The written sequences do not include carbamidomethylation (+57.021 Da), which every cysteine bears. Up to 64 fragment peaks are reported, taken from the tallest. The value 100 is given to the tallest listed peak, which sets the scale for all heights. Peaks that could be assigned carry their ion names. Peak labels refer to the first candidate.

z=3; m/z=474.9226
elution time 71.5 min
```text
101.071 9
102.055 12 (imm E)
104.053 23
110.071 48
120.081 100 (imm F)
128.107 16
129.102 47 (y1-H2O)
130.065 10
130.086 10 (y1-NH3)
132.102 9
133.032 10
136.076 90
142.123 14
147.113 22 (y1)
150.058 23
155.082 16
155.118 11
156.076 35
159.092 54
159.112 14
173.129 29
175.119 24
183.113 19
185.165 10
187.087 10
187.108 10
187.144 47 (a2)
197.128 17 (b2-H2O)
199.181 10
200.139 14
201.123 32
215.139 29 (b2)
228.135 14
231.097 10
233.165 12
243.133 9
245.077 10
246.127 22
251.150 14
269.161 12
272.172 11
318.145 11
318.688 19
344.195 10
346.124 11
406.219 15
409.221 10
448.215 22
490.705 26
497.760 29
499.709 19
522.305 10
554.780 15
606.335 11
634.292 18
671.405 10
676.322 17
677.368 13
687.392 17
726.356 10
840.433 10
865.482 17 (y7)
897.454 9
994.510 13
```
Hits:
* LTEDVFNSLKEK 0.40
* other 0.60

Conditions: Sample origin: Nematostella vectensis. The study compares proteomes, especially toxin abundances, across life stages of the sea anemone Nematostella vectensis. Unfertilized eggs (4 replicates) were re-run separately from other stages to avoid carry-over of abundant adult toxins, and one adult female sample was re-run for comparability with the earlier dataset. Peptides were generated by digestion with trypsin. Precursors were fragmented using HCD; instrument: Q Exactive.